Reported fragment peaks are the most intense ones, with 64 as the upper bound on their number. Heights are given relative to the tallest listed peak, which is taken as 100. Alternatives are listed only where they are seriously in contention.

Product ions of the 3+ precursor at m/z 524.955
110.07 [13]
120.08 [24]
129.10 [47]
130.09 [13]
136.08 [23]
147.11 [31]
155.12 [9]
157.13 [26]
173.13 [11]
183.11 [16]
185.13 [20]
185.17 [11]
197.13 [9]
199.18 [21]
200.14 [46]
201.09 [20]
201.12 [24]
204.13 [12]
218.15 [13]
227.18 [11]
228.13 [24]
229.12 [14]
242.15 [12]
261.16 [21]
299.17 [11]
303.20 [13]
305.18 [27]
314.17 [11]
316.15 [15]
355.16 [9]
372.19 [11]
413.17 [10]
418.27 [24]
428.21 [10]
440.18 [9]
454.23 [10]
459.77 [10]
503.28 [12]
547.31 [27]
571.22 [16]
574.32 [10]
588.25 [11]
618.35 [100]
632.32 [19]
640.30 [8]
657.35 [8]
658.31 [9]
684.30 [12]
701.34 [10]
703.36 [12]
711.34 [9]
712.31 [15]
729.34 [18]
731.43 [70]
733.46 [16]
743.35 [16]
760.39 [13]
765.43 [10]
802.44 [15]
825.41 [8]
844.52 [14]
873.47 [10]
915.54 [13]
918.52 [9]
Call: NLAETEALLAELSAK, 99%
Modifications: none | Elemental formula: C68H117N17O25 | Theoretical neutral mass: 1571.8407 Da | Matched intensity: 57% | Cleavages seen: 12 of 14 | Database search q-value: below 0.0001 | Precursor neutral mass: 1571.843 Da | Order not shown by the fragments: N1-L2, T5-E6
Ions assigned:
mz,ion
618.35,y6
731.43,y7
129.10,y1-H2O
200.14,a2
147.11,y1
547.31,y5
305.18,y3
157.13,int LA-CO
418.27,y4
201.12,y2-NH3
228.13,b2
199.18,int LL-CO
201.09,int AE
185.13,int LA
729.34,b7
712.31,b7-NH3
844.52,y8
218.15,y2
130.09,y1-NH3
227.18,int LL
299.17,b3
314.17,int LAE
428.21,b4
658.31,b6
711.34,b7-H2O
825.41,b8-NH3

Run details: The material is from Maribacter sp. MAR_2009_72. Sample details: strain: MAR_2009_72 (DSM 29384); material: cells; medium: HaHa_100V with 0.3 g/L casamino acids; treatment: galactose; dose: 2 g/L; time: harvest at OD600 0.25. The peptides come from proteins digested with trypsin. The mass spectrometer used was Q Exactive HF, with HCD as the fragmentation method.